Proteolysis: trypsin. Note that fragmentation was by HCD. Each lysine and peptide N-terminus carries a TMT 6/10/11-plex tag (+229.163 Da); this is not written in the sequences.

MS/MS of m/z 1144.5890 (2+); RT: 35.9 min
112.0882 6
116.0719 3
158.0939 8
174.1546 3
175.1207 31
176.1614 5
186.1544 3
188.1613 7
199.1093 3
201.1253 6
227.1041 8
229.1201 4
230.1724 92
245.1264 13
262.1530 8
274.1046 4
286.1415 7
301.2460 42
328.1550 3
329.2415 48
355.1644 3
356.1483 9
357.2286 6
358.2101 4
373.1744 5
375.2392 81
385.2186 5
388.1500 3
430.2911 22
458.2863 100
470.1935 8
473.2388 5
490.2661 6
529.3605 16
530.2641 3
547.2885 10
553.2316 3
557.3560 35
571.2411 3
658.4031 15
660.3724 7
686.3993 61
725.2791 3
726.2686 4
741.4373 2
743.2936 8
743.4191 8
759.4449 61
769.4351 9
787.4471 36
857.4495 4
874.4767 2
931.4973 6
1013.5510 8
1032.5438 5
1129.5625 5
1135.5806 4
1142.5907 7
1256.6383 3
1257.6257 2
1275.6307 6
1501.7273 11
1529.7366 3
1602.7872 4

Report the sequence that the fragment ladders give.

Precursor record: m/z 1144.5890 | charge 2+ | neutral mass 2287.163 Da.

y series from the C-terminal end, starting value H2O + H+ (19.018):
y1 175.1207: +156.1029 = R
y2 262.1530: +87.0323 = S
y3 375.2392: +113.0862 = L/I
y4 490.2661: +115.0269 = D
y5 547.2885: +57.0224 = G
y6 660.3724: +113.0839 = L/I
y7 759.4449: +99.0725 = V
y8 874.4767: +115.0318 = D
y9 931.4973: +57.0206 = G
y10 1032.5438: +101.0465 = T
y12 1275.6307: +243.0869 = tentatively D + Q, or E + N, or G + W, order unknown
y14 1501.7273: +226.0966 = tentatively E + P, order unknown
y15 1602.7872: +101.0599 = T
Final y -> MH+: 685.38 = a gap (residues unknown)

b series, reading in from the N-terminus, initial value a proton (1.007):
b1 329.2415: +328.2342 = V with the terminal +229.16
b2 458.2863: +129.0448 = E
b3 557.3560: +99.0697 = V
b4 686.3993: +129.0433 = E
b5 787.4471: +101.0478 = T
b7 1013.5510: +226.1039 = tentatively E + P, order unknown
b8 1142.5907: +129.0397 = E
b9 1256.6383: +114.0476 = N
b ion 1529.7366: +273.0983 = tentatively S + W, order unknown

From these steps alone: VEVET{226.1039}ENTGDVLGDLSR. Mass does not tell L from I, so L stands for either.

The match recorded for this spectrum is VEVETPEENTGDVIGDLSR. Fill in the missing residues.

PE weighs 226.095, for the gap of 226.1039.
Total: 2287.138 Da calculated, 2287.163 Da from the precursor.

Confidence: 0.99
What each peak is:
mz,ion
112.0882,Imm-R-NH3
158.0939,y1-NH3
175.1207,y1
199.1093,internal TP
201.1253,internal LS
227.1041,internal PE
229.1201,internal EV
230.1724,cleaved tag
245.1264,y2-NH3
262.1530,y2
274.1046,internal TGD
286.1415,internal IGD
301.2460,a1
328.1550,internal ETP
329.2415,b1
356.1483,internal PEE
357.2286,y3-H2O
358.2101,y3-NH3
373.1744,internal TGDV
375.2392,y3
388.1500,internal NTGD
430.2911,a2
458.2863,b2
470.1935,internal PEEN
473.2388,y4-NH3
490.2661,y4
529.3605,a3
530.2641,y5-NH3
547.2885,y5
557.3560,b3
571.2411,internal PEENT
658.4031,a4
660.3724,y6
686.3993,b4
741.4373,y7-H2O
759.4449,y7
769.4351,b5-H2O
787.4471,b5
857.4495,y8-NH3
874.4767,y8
931.4973,y9
1013.5510,b7
1032.5438,y10
1129.5625,y11-NH3
1135.5806,precursor-H2O++
1142.5907,b8
1256.6383,b9
1257.6257,y12-H2O
1275.6307,y12
1501.7273,y14
1529.7366,b12
1602.7872,y15